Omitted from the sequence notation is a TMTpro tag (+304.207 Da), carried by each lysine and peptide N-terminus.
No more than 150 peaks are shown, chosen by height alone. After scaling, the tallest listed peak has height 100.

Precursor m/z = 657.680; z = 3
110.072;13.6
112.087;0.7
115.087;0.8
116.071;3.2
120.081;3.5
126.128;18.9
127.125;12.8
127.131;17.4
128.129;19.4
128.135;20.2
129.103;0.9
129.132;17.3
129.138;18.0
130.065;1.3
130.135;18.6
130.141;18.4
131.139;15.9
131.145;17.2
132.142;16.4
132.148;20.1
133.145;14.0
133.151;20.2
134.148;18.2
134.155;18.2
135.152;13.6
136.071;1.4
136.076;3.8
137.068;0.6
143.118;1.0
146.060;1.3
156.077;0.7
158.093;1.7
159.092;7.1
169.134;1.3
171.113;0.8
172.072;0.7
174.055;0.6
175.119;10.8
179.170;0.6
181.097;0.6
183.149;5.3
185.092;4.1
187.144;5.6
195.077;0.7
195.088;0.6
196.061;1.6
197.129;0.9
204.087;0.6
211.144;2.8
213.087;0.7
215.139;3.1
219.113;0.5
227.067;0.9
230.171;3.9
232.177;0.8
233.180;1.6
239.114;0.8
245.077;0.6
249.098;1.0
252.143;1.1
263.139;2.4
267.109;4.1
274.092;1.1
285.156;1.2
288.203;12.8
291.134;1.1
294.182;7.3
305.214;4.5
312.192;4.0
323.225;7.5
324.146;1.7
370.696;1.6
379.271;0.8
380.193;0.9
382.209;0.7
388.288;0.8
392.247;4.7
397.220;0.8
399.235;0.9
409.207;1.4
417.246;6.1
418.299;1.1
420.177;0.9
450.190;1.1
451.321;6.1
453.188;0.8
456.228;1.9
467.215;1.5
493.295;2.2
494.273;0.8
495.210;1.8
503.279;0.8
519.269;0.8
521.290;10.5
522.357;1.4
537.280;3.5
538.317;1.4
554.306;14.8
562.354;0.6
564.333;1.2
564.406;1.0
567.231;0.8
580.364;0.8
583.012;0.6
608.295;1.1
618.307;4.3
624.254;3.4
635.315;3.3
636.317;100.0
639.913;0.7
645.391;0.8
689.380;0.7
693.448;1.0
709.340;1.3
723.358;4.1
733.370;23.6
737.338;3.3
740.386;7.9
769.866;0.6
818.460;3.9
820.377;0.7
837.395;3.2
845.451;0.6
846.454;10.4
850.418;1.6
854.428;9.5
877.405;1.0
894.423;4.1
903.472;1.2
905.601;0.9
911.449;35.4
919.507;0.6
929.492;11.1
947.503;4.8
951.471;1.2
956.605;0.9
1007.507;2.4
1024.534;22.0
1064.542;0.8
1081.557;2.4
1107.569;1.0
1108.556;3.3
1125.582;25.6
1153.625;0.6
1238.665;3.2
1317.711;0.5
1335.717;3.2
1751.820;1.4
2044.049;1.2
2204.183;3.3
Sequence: SEDPLTLGNWHELR (confidence 99%)
Elemental formula: C81[13C]7H136N22[15N]2O27
Intensity explained: 88%
Bond coverage: 13 of 13
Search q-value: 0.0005
Protein's organism: Homo sapiens
Observed mass: 1970.018 Da
Order taken from the database: none
Annotated peaks:
636.32,b3+
911.45,y7+
1125.58,y9+
733.37,b4+
1024.53,y8+
133.15,tag reporter
128.14,tag reporter
132.15,tag reporter
128.13,tag reporter
126.13,tag reporter
130.14,tag reporter
130.14,tag reporter
134.16,tag reporter
134.15,tag reporter
129.14,tag reporter
127.13,tag reporter
129.13,tag reporter
131.15,tag reporter
132.14,tag reporter
131.14,tag reporter
554.31,y4+
133.15,tag reporter
110.07,immonium H
135.15,tag reporter
127.13,tag reporter
288.20,y2+
929.49,b6-H2O+
175.12,y1+
521.29,b2+
846.45,b5+
854.43,y6+
740.39,y5+
294.18,int(PLT-H2O)
159.09,immonium W
417.25,y3+
187.14,int(LT-CO)
183.15,int(PL-CO)
947.50,b6+
392.25,b1+
305.21,tag ion
618.31,b3-H2O+
894.42,y7-NH3+
723.36,y5-NH3+
267.11,int(HE)
185.09,int(DP-CO)
312.19,int(PLT)
818.46,a5+
537.28,y4-NH3+
1108.56,y9-NH3+
1335.72,y11+
1238.67,y10+
837.40,y6-NH3+
215.14,int(LT)
211.14,int(PL)
1007.51,y8-NH3+
493.30,a2+
456.23,y7++
495.21,int(GNWH)
158.09,y1-NH3+
324.15,int(WH)
370.70,y5++
285.16,int(LGN)
1107.57,y9-H2O+
249.10,int(HE-H2O)
143.12,int(LG-CO)
399.24,y3-H2O+
227.07,int(ED-H2O)
197.13,int(LT-H2O)
380.19,int(HEL)
171.11,int(LG)
239.11,int(HE-CO)
567.23,int(NWHE)
503.28,b2-H2O+
453.19,int(WHE)
172.07,int(GN)
112.09,immonium R-NH3
213.09,int(DP)
245.08,int(ED)
919.51,a6+
1317.71,y11-H2O+

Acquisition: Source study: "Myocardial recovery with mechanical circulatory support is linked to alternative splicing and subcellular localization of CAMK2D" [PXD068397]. Origin (species): Homo sapiens. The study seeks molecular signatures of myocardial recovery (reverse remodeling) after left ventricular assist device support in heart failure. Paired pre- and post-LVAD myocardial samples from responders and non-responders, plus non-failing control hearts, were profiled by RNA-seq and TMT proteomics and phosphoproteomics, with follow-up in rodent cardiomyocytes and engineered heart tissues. Heart tissue reduced/alkylated (TCEP, chloroacetamide), SP3 Lys-C/trypsin digestion, TiO2 then Fe-NTA phosphopeptide enrichment, TMTpro labelling, high-pH reversed-phase fractionation into 12 fractions, nanoLC C18 on Q Exactive HF-X, DDA top15 HCD. Enzymatic digestion was performed using trypsin. Instrument of acquisition: Q Exactive HF-X. Fragment peaks have been charge-reduced to 1+ wherever their charge could be determined.